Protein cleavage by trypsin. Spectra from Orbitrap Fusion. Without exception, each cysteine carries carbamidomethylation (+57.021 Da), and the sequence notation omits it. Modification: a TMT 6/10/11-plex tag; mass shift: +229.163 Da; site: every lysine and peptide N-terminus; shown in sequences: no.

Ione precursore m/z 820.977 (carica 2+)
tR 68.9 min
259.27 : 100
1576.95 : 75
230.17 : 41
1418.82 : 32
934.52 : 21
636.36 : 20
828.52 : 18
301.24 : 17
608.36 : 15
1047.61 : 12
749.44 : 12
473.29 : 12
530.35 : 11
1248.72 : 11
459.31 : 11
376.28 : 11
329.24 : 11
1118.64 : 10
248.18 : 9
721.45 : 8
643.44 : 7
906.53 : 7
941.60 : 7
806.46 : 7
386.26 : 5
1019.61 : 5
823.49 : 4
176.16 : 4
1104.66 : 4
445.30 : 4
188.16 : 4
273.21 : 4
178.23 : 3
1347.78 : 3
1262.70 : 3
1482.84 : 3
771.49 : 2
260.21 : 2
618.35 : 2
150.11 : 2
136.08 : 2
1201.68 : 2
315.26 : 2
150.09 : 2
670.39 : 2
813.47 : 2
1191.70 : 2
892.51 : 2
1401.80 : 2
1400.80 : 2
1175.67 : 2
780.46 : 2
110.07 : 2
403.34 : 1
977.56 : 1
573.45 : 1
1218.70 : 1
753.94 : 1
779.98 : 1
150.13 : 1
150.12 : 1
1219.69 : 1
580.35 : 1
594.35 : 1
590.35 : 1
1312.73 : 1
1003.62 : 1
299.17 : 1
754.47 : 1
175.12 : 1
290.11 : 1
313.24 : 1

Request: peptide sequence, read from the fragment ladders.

Precursor neutral mass is 1639.939 Da (m/z 820.977, charge state 2+).

The y ladder begins at 19.018 (water plus a proton) and is read from the C-terminus:
y1 376.28: +357.26 = K(+229.16)
y3 594.35: +218.07 = possibly A + M(+15.99), or M + S (order not shown)
y 892.51: +298.16 = a gap (residues unknown)
y 1312.73: +420.22 = a gap (residues unknown)
Delta (MH+ - last y): 328.22 = V with the terminal +229.16

For the b series, read from the N-terminus and start from a proton (1.007):
b1 329.24: +328.23 = V with the terminal +229.16
b2 386.26: +57.02 = G
b3 473.29: +87.03 = S
b4 636.36: +163.07 = Y
b5 749.44: +113.08 = L/I
b6 806.46: +57.02 = G
b7 934.52: +128.06 = Q
b8 1047.61: +113.09 = L/I
b9 1118.64: +71.03 = A
Step from the last b ion to MH+ less water: 504.30 = possibly K(+229.16) + M(+15.99) (order not shown)

Between the cleavages of b 1118.64 and y 376.28, by the precursor mass: 147.03 = M(+15.99)

Result: VGSYIGQLAM(+15.99)K, 1639.937 Da (calculated). The masses do not tell L from I, so that choice is not read from the ladders.

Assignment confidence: confident
Fragment matches:
m/z 376.28: y1+
m/z 594.35: y3+
m/z 892.51: y6+
m/z 1312.73: y10+
m/z 329.24: b1+
m/z 386.26: b2+
m/z 473.29: b3+
m/z 636.36: b4+
m/z 749.44: b5+
m/z 806.46: b6+
m/z 934.52: b7+
m/z 1047.61: b8+
m/z 1118.64: b9+
m/z 459.31: y2-CH4SO+
m/z 530.35: y3-CH4SO+
m/z 643.44: y4-CH4SO+
m/z 771.49: y5-CH4SO+
m/z 828.52: y6-CH4SO+
m/z 941.60: y7-CH4SO+
m/z 1104.66: y8-CH4SO+
m/z 1191.70: y9-CH4SO+
m/z 1248.72: y10-CH4SO+
m/z 618.35: b4-H2O+
m/z 1201.68: b10-CH4SO+
m/z 301.24: a1+
m/z 445.30: a3+
m/z 608.36: a4+
m/z 721.45: a5+
m/z 906.53: a7+
m/z 1019.61: a8+
m/z 299.17: IGQ internal
m/z 136.08: imm Y
m/z 230.17: tag ion